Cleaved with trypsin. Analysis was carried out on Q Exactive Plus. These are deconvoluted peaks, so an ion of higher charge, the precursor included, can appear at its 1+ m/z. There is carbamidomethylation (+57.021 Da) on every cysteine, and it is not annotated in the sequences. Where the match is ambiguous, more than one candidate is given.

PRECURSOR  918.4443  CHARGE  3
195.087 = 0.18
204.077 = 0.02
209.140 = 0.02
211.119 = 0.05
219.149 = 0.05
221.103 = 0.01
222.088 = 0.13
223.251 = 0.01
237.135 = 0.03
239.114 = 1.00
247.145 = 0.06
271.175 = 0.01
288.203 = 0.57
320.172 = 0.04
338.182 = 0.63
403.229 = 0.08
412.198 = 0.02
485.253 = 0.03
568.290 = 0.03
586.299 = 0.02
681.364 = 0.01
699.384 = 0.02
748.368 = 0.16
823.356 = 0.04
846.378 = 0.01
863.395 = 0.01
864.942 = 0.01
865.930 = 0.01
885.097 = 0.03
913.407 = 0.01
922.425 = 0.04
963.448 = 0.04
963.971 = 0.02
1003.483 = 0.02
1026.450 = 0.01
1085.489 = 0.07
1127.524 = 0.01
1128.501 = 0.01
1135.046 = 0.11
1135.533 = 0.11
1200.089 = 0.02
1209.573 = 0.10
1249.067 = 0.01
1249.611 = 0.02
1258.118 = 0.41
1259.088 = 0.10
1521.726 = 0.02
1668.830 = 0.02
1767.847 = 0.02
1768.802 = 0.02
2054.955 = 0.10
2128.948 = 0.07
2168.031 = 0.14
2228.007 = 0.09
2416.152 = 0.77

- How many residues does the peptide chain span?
  Residues: 23.

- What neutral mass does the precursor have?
  The calculation (m/z − 1.00728) × 3 returns 2752.311 Da.

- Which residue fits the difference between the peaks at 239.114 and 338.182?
  They sit 99.068 apart, and that matches valine (V) (residue mass 99.068).

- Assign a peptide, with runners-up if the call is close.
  {"THVFTLETGRLNQETYDVMDDIR": "99%"}

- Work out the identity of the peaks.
  209.14 = internal HV-CO, 211.12 = a2, 219.15 = internal VF-CO, 221.10 = b2-H2O, 237.14 = internal HV, 239.11 = b2, 247.15 = internal VF, 271.18 = y2-NH3, 288.20 = y2, 320.17 = b3-H2O, 338.18 = b3, 403.23 = y3, 485.25 = b4, 568.29 = b5-H2O, 586.30 = b5, 681.36 = b6-H2O, 699.38 = b6, 748.37 = y6, 846.38 = y7-NH3, 863.40 = y7, 963.45 = y16^2, 1003.48 = b17^2, 1026.45 = y8, 1127.52 = y9, 1135.05 = y19^2, 1249.61 = y21-NH3^2, 1258.12 = y21^2, 1767.85 = y14, 2054.96 = y17, 2168.03 = y18, 2416.15 = y20